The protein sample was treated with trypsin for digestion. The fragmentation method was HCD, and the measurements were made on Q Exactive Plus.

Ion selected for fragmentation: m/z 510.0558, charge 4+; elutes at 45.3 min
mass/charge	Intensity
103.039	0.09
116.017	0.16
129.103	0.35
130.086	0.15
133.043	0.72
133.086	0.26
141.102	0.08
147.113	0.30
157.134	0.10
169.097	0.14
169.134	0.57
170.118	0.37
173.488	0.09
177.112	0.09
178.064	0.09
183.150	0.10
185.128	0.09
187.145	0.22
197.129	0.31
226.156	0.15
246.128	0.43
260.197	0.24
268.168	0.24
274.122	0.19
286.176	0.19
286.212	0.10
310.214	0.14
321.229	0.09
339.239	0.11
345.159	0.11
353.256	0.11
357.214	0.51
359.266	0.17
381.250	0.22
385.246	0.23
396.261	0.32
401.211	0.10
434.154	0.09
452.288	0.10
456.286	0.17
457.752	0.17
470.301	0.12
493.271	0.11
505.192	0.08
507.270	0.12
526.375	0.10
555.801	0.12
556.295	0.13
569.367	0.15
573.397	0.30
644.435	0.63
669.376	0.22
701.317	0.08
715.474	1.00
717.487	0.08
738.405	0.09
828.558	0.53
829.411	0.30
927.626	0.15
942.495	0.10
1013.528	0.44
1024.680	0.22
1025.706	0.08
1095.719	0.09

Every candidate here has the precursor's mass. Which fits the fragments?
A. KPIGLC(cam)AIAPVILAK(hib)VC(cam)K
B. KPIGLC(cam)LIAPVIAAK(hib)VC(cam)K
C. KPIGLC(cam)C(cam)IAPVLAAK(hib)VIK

Option C, KPIGLC(cam)C(cam)IAPVLAAK(hib)VIK. Totals of matched b and y ions: 5 for A, 5 for B and 19 for C.

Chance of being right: 0.90
Assigned peaks: {"147.113": "y1", "260.197": "y2", "359.266": "y3", "573.397": "y4", "644.435": "y5", "715.474": "y6", "828.558": "y7", "927.626": "y8", "1024.680": "y9", "1095.719": "y10", "226.156": "b2", "339.239": "b3", "396.261": "b4", "669.376": "b6", "829.411": "b7", "942.495": "b8", "1013.528": "b9", "507.270": "b9 2+", "555.801": "b10 2+", "129.103": "y1-H2O", "130.086": "y1-NH3", "321.229": "b3-H2O", "141.102": "internal AP-CO", "157.134": "internal IA-CO", "169.097": "internal AP", "169.134": "internal PV-CO", "185.128": "internal IA", "197.129": "internal PV", "246.128": "internal LC(cam)-CO", "268.168": "internal PIG", "274.122": "internal LC(cam)", "286.176": "internal AK(hib)", "310.214": "internal PVL", "345.159": "internal C(cam)IA", "357.214": "internal AAK(hib)", "381.250": "internal PIGL", "385.246": "internal AK(hib)V", "434.154": "internal LC(cam)C(cam)", "452.288": "internal PVLAA", "456.286": "internal AAK(hib)V", "470.301": "internal LAAK(hib)", "505.192": "internal C(cam)C(cam)IA", "701.317": "internal PIGLC(cam)C(cam)", "133.043": "imm(C(cam))"}